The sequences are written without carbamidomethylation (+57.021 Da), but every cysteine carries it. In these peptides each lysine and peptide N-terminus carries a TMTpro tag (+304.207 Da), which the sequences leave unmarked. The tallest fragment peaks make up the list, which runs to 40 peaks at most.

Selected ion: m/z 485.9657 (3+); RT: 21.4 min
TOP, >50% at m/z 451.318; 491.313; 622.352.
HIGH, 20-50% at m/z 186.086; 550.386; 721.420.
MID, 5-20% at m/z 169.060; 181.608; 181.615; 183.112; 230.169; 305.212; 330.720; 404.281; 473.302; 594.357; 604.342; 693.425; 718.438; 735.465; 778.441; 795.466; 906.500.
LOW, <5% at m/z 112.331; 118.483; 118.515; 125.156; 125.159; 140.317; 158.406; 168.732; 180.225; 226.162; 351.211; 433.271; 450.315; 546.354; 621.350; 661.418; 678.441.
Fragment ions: y1 +K 451.318, y1^2 226.162, y2 +V 550.386, y3 +Q 678.441, y4 +G 735.465, b1 +V 404.281, b2 +S 491.313, b3 +M 622.352, b4 +V 721.420, b5 +G 778.441, b6 +Q 906.500, y3-NH3 661.418, y4-NH3 718.438, b2-H2O 473.302, b3-H2O 604.342, a3 594.357, a4 693.425, GQ internal 186.086, intact tag 305.212
Best match: VSMVGQVK 99%
Formula: C52[13C]14H116N12[15N]4O17S; Calculated monoisotopic mass: 1454.8776 Da; Precursor mass error: -1.6 ppm; Backbone bonds with an ion: 7 of 7; From protein: Protein phosphatase methylesterase 1 (PPME1, Q9Y570); Protein's organism: Homo sapiens; Neutral mass: 1454.875 Da

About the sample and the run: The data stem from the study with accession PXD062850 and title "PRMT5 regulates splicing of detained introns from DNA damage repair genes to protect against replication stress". Organism(s): Homo sapiens. Sample conditions: material: Merkel cell carcinoma cells. The enzyme used for digestion was trypsin. MS/MS on Orbitrap Eclipse, fragmentation by HCD.